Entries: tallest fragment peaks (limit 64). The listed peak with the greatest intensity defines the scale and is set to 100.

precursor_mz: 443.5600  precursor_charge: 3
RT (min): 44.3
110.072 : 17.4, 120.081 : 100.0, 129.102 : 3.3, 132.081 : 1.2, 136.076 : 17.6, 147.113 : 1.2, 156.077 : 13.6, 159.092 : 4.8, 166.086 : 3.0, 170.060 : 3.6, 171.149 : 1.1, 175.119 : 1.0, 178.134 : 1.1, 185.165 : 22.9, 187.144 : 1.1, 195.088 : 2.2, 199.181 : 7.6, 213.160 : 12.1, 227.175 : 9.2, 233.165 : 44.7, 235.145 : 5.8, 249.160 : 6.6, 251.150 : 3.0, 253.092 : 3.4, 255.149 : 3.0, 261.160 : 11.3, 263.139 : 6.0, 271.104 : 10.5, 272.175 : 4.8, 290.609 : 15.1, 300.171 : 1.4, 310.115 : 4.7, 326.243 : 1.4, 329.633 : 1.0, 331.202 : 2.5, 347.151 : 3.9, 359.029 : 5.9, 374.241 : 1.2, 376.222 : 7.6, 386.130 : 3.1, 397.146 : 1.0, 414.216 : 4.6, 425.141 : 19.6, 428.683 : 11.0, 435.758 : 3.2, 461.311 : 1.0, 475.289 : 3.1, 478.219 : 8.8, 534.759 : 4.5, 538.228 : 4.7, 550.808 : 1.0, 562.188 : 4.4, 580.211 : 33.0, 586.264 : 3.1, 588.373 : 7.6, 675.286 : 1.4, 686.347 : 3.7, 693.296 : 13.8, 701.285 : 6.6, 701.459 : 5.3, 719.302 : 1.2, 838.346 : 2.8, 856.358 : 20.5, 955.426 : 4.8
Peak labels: 120.081 = imm. F, 233.165 = a2, 580.211 = y5, 185.165 = internal LV-28, 856.358 = y7, 425.141 = y4-18, 136.076 = imm. Y, 110.072 = imm. H, 290.609 = y5^2, 693.296 = y6, 156.077 = y1, 213.160 = internal LV, 261.160 = b2, 428.683 = y7^2, 271.104 = y2, 227.175 = internal LL, 478.219 = y8^2, 199.181 = internal LL-28, 376.222 = internal LVY, 263.139 = internal VY, 235.145 = internal VY-28, 955.426 = y8, 310.115 = internal HGD, 414.216 = internal YLH, 534.759 = y9^2, 347.151 = y6^2, 253.092 = y2-18, 386.130 = y3, 251.150 = internal LH, 838.346 = y7-18, 195.088 = internal HG, 326.243 = internal LLV, 675.286 = y6-18, 374.241 = b3
Shortlist:
- FLLVYLHGDDH (prob. 0.99)
Chemical formula: C63H89N15O17
Monoisotopic mass: 1327.6561 Da
Bonds covered: 8 of 10
Protein: FAS-associated factor 2 (FAF2, Q96CS3)
Protein positions: 172-182
Organism: Homo sapiens
Precursor neutral mass: 1327.658 Da
Order taken from the database: F1-L2, H7-G8

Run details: The sample under study is from Homo sapiens. Fragmentation technique: HCD.